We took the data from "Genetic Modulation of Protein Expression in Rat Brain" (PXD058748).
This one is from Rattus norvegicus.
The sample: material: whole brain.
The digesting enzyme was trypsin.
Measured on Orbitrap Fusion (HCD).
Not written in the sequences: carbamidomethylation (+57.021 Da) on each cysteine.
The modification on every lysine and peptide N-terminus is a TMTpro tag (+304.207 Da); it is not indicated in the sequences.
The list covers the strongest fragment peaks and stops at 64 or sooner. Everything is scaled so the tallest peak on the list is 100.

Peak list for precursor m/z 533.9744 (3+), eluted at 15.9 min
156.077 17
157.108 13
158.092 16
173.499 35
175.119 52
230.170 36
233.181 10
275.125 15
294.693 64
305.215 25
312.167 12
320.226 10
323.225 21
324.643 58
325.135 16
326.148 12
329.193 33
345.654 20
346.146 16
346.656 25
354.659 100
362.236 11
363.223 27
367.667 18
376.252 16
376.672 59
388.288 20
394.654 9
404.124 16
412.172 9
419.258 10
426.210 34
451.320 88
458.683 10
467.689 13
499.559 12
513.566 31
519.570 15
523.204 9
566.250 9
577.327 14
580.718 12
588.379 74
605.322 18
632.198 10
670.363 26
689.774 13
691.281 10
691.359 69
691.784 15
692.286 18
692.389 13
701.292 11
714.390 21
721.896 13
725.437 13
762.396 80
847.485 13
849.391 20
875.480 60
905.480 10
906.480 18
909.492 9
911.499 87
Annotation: y1 +K = 451.320 | y2 +H = 588.379 | y2^2 = 294.693 | y3 +H = 725.437 | y3^2 = 363.223 | b1 +A = 376.252 | b4 +EAD = 691.359 | b5 +A = 762.396 | b6 +L = 875.480 | a6 = 847.485 | whole tag = 305.215
Proposed sequence: AEADALHHK - 99%
PTMs: only the fixed ones
Elemental formula: C58[13C]14H116N16[15N]4O20
Calculated monoisotopic mass: 1598.9026 Da
Share of listed intensity explained: 32%
Bond coverage: 6 of 8
Measured neutral mass: 1598.901 Da
Residues whose order the peaks leave open: E2-D4